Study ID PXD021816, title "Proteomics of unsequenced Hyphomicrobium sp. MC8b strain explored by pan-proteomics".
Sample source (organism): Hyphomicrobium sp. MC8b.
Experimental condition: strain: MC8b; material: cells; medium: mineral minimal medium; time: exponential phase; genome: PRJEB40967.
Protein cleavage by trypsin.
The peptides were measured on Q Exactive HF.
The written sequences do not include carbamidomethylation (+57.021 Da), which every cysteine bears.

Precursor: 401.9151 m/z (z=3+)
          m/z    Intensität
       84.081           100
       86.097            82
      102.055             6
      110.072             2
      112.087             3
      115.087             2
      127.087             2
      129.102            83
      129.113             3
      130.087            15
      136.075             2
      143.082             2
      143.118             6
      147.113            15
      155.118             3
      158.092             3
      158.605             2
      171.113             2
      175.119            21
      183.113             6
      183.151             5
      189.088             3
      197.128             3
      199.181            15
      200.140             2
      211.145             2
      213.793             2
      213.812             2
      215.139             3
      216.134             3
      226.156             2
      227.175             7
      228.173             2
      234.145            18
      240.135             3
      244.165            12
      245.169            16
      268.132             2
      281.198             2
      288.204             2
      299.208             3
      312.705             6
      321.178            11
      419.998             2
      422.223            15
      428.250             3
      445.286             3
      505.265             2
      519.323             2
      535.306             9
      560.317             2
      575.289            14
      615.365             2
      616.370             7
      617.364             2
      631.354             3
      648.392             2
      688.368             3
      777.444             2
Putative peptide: KAVKEILTSSK [firm]
PTMs: none | Molecular formula: C53H98N14O17 | Monoisotopic mass: 1202.7234 Da | Matched intensity: 68% | Bond coverage: 9 of 10 | Residues the ladder does not order: K1-A2
Interpreted peaks: 84.081 imm(K-NH3), 86.097 imm(L/I), 102.055 imm(E), 129.102 y1-H2O+, 130.087 y1-NH3+, 147.113 y1+, 183.113 b2-NH3+, 200.140 b2+, 216.134 y2-H2O+, 234.145 y2+, 281.198 b3-H2O+, 299.208 b3+, 321.178 y3+, 422.223 y4+, 428.250 int. AVKE, 535.306 y5+, 648.392 y6+, 777.444 y7+